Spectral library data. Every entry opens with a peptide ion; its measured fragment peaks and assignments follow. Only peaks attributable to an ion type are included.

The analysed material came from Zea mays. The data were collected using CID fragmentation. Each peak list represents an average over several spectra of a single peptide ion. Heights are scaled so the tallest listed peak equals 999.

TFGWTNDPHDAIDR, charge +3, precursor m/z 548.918
221.123	280	a2
249.118	94	b2
306.137	78	b3
331.118	120	internal-TND
363.674	107	y6²⁺
412.199	281	y7²⁺
474.260	204	y4
568.744	108	y10-NH3²⁺
577.256	626	y10²⁺
589.284	345	y5
670.294	260	y11²⁺
689.801	131	y12-H2O²⁺
690.296	197	y12-H2O²⁺+i
698.805	999	y12²⁺
726.344	166	y6
772.339	98	y13²⁺
823.393	840	y7
938.422	204	y8
1052.463	164	y9
1153.507	140	y10
Certainty: 0.99

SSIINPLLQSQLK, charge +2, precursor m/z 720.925
270.138	183	b3-H2O
288.148	257	b3
289.147	33	b3+i
344.147	29	internal-QSQ
373.237	32	a4
401.232	128	b4
463.780	127	y8²⁺
475.276	129	y4
476.285	36	y4+i
515.274	45	b5
520.801	115	y9²⁺
539.313	60	internal-PLLQS
586.306	49	y5-NH3
603.338	175	y5
716.418	174	y6
829.499	103	y7
926.553	999	y8
1023.573	50	y9-NH3
1040.593	565	y9
1153.680	148	y10
Certainty: 0.99